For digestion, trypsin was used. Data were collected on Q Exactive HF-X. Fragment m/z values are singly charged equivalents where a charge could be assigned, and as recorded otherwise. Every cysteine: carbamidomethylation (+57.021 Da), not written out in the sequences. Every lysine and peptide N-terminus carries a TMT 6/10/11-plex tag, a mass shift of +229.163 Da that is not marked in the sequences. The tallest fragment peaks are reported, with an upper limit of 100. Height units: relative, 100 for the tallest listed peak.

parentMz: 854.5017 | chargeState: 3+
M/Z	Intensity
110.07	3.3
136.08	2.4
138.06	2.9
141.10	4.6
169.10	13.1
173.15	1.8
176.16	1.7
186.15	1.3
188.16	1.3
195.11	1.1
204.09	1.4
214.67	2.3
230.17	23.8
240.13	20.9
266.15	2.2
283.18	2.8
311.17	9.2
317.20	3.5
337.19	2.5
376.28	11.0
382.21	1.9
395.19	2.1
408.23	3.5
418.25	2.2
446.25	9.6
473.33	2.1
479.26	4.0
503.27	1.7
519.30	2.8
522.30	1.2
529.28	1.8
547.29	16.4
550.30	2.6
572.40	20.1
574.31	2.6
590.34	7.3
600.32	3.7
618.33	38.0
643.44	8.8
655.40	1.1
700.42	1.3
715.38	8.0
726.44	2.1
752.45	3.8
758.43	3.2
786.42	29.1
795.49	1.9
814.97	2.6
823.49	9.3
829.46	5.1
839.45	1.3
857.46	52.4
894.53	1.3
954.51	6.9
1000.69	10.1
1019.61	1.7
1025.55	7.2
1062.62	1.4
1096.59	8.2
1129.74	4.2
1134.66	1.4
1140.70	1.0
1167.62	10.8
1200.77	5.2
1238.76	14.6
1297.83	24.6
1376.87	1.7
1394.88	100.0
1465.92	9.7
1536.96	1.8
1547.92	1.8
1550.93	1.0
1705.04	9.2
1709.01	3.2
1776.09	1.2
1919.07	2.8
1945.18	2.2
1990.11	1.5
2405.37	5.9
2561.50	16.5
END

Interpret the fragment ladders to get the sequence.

With a charge of 3+, the precursor at m/z 854.5017 amounts to 2560.483 Da as a neutral molecule.

y-ion ladder, read starting at the C-terminus, from H2O plus a proton (19.018):
y1 376.28: +357.26 = K(+229.16)
y3 572.40: +196.12 = a mass that would fit P + V
y4 643.44: +71.04 = A
y5 1000.69: +357.25 = K(+229.16)
y6 1129.74: +129.05 = E
y7 1200.77: +71.03 = A
y8 1297.83: +97.06 = P
y9 1394.88: +97.05 = P
y10 1465.92: +71.04 = A
y11 1536.96: +71.04 = A
y13 1705.04: +168.08 = a mass that would fit A + P
y14 1776.09: +71.05 = A
MH+ - last y ion: 785.40 = a stretch of undetermined residues

b series, N-terminal residue first, counted from a proton (1.007):
b1 317.20: +316.19 = S with the terminal +229.16
b2 446.25: +129.05 = E
b3 547.29: +101.04 = T
b4 618.33: +71.04 = A
b5 715.38: +97.05 = P
b6 786.42: +71.04 = A
b7 857.46: +71.04 = A
b8 954.51: +97.05 = P
b9 1025.55: +71.04 = A
b10 1096.59: +71.04 = A
b11 1167.62: +71.03 = A
b? 1919.07: +751.45 = a stretch of undetermined residues
b? 1990.11: +71.04 = A
How far from the last b ion to MH+ minus water? 553.37 = a stretch of undetermined residues

Together the steps give SETAPAAPAAAPPAEKA[gap 196.12]K, with each open stretch written as its mass.

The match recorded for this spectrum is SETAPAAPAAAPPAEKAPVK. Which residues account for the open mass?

Gap 196.12 -> PV (196.121)
The whole peptide comes to 2560.483 Da, against 2560.483 measured.

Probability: 0.99
Assignments:
AP-CO internal	141.10
AP internal	169.10
PP internal	195.11
tag ion	230.17
APA internal	240.13
APP internal	266.15
APAA internal	311.17
b1	317.20
PAAP internal	337.19
y1	376.28
PPAE internal	395.19
PAAPA internal	408.23
a2	418.25
b2	446.25
PAAPAA internal	479.26
a3	519.30
b3-H2O	529.28
b3	547.29
y3	572.40
a4	590.34
b4-H2O	600.32
b4	618.33
y4	643.44
PAEK internal	655.40
b5	715.38
PAEKA internal	726.44
PPAEK internal	752.45
a6	758.43
b6	786.42
y12-H2O++	795.49
PPAEKA internal	823.49
a7	829.46
b7-H2O	839.45
b7	857.46
b8	954.51
y5	1000.69
b9	1025.55
b10	1096.59
y6	1129.74
b11	1167.62
y7	1200.77
y8	1297.83
y9-H2O	1376.87
y9	1394.88
y10	1465.92
y11	1536.96
y13	1705.04
y14	1776.09
b16	1919.07
b17	1990.11
precursor	2561.50